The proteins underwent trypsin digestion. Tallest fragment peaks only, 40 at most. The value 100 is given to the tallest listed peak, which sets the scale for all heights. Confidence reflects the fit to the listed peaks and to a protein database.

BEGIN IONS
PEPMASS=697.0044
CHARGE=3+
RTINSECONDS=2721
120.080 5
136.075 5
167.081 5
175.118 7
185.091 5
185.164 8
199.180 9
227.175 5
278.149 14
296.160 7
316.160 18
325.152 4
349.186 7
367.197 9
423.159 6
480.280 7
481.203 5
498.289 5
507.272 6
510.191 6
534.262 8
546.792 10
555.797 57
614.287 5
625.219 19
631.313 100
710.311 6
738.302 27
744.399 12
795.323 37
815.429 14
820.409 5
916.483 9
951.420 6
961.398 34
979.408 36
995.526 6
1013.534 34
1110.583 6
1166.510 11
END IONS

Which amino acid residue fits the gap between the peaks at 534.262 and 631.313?
Peak-to-peak difference 97.051; matches proline (P), residue mass 97.053.

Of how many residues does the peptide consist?
The peptide is 21 residues long.

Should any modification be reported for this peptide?
Yes. Modification(s): cyclisation to pyroglutamate on the N-terminus.

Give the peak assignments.
- int PS-18, 167.08
- y1, 175.12
- int PS, 185.09
- int PPT-18, 278.15
- int PPT, 296.16
- y6^2, 316.16
- int PPTA, 367.20
- b4, 423.16
- int PPTAL, 480.28
- b10-18^2, 481.20
- y10^2, 507.27
- b5, 510.19
- y5, 534.26
- y11-18^2, 546.79
- y11^2, 555.80
- y6-17, 614.29
- b6, 625.22
- y6, 631.31
- a7, 710.31
- b7, 738.30
- y7, 744.40
- b8, 795.32
- y8, 815.43
- y9, 916.48
- a10, 951.42
- b10-18, 961.40
- b10, 979.41
- y10-18, 995.53
- y10, 1013.53
- y11, 1110.58

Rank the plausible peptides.
[-17.0265]-QSSHSDLGPSPPTALPSSANR 99%

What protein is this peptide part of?
Cortactin-binding protein 2 (Cttnbp2, B9EJA2, Mus musculus), residues 358 to 378.

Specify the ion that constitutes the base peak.
The ion y6 gives the peak at m/z 631.313; it corresponds to the last 6 residues (PSSANR), charge 1+.

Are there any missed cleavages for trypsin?
No missed sites.

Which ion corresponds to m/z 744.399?
Assignment for m/z 744.399: y7, i.e. the last 7 residues (LPSSANR), charge 1+.